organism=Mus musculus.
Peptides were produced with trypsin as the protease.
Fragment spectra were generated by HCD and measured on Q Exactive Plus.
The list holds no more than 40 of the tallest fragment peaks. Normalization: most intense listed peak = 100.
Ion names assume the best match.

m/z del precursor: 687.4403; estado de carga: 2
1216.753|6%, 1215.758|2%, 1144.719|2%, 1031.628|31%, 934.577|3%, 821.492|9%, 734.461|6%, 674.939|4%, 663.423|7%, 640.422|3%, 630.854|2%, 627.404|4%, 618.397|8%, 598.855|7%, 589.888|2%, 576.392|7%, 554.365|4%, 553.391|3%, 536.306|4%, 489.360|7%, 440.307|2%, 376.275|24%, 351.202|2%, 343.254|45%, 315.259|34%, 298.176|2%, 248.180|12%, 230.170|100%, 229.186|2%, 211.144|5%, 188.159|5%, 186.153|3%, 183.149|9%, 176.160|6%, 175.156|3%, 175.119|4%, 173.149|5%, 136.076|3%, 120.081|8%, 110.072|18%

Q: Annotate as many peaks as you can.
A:
mz,ion
183.149,internal-PL-CO
211.144,internal-PL
230.170,cleaved tag
298.176,internal-PLS
315.259,a1
343.254,b1
376.275,y1
440.307,b2
489.360,y2
553.391,b3
576.392,y3
640.422,b4
663.423,y4
734.461,y5
821.492,y6
934.577,y7
1031.628,y8

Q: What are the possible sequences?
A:
1. [TMT6plex]-LPLSASSLK[TMT6plex] [0.99]

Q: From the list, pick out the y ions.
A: y1, y2, y3, y4, y5, y6, y7 and y8.

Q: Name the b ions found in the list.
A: b1, b2, b3 and b4.

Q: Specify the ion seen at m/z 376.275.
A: The identity of the m/z 376.275 peak is y1: the last residue (K), charge 1+.